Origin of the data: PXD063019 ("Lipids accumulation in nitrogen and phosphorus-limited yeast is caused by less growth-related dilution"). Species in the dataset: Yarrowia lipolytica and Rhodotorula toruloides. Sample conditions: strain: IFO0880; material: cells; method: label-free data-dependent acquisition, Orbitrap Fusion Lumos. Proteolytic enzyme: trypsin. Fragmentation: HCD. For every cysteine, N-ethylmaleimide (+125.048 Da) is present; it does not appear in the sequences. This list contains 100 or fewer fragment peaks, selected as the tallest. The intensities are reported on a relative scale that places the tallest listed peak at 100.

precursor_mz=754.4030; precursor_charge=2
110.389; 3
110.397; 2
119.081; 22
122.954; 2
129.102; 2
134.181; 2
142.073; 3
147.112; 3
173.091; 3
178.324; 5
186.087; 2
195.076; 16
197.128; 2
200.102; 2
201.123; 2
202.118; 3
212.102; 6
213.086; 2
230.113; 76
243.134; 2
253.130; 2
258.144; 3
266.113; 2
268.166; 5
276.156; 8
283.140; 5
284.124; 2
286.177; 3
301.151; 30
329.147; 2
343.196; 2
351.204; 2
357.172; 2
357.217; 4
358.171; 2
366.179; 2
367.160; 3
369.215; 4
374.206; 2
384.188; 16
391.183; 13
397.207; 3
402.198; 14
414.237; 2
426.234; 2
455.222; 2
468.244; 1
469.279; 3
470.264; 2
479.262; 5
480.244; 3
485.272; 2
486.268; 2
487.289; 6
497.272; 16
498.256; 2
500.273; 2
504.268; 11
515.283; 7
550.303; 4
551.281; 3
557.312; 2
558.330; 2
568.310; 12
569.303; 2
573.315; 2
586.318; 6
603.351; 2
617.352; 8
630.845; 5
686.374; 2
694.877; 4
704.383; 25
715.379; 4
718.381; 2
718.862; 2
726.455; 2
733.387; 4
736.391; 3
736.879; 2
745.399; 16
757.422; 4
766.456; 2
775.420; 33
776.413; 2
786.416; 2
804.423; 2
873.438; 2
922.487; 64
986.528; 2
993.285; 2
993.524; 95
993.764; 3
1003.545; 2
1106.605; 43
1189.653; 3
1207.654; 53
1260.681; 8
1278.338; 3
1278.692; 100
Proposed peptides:
#1 TQATLAFASLLDEK 0.65
#2 TQATLAFASLIDEK 0.35
Leucine and isoleucine cannot be told apart here.
Neutral mass: 1506.791 Da
Peaks accounted for, assuming the first:
y1	147.112
y2	276.156
y3	391.183
y4	504.268
y5	617.352
y6	704.383
y7	775.420
y8	922.487
y9	993.524
y9++	497.272
y10	1106.605
y11	1207.654
y12	1278.692
b2	230.113
b3	301.151
b4	402.198
b5	515.283
b6	586.318
b7	733.387
b8	804.423
y1-H2O	129.102
y2-H2O	258.144
y6-H2O	686.374
y11-H2O	1189.653
y12-H2O	1260.681
y12-H2O++	630.845
y13-H2O++	694.877
b2-H2O	212.102
b2-NH3	213.086
b3-H2O	283.140
b3-NH3	284.124
b4-H2O	384.188
b5-NH3	498.256
b6-H2O	568.310
b7-H2O	715.379
b8-H2O	786.416
b9-H2O	873.438
b10-H2O	986.528
a2	202.118
a4	374.206
a5	487.289
precursor-H2O++	745.399
internal AT	173.091
internal QA	200.102
internal SL	201.123
internal ATL-H2O	268.166
internal ATL	286.177
internal QATL	414.237